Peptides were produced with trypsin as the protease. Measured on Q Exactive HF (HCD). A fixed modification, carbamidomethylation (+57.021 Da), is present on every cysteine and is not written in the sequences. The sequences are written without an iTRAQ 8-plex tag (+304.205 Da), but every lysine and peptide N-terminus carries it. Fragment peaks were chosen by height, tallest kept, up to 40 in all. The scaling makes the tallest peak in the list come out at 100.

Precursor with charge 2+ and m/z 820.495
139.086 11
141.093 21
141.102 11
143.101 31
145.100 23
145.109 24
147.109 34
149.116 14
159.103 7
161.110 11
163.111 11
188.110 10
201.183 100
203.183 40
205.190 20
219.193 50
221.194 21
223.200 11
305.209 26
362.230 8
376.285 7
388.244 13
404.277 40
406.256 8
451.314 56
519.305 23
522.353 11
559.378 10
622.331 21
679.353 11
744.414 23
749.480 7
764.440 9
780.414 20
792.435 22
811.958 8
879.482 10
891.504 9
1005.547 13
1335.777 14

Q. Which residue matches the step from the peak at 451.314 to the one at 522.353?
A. The distance between the peaks is 71.039, which fits the residue mass of alanine (A), 71.037.

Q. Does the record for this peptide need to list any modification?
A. Nope.

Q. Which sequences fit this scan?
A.
- TTDGLVNLAK [0.99]

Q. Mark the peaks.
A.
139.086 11 unknown
141.093 21 unknown
141.102 11 unknown
143.101 31 unknown
145.100 23 unknown
145.109 24 unknown
147.109 34 unknown
149.116 14 unknown
159.103 7 unknown
161.110 11 unknown
163.111 11 unknown
188.110 10 unknown
201.183 100 unknown
203.183 40 unknown
205.190 20 unknown
219.193 50 unknown
221.194 21 unknown
223.200 11 unknown
305.209 26 intact tag
362.230 8 unknown
376.285 7 unknown
388.244 13 unknown
404.277 40 unknown
406.256 8 b(1)
451.314 56 y(1)
519.305 23 unknown
522.353 11 y(2)
559.378 10 unknown
622.331 21 b(3)
679.353 11 b(4)
744.414 23 unknown
749.480 7 y(4)
764.440 9 a(5)
780.414 20 unknown
792.435 22 b(5)
811.958 8 unknown
879.482 10 unknown
891.504 9 b(6)
1005.547 13 b(7)
1335.777 14 unknown

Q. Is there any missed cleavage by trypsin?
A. It has none.

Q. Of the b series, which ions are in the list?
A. b1, b3, b4, b5, b6 and b7.

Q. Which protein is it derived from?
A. aspartate kinase (MAE_49560, B0JW35), residues 46 to 55.

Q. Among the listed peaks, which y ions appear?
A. y1, y2 and y4.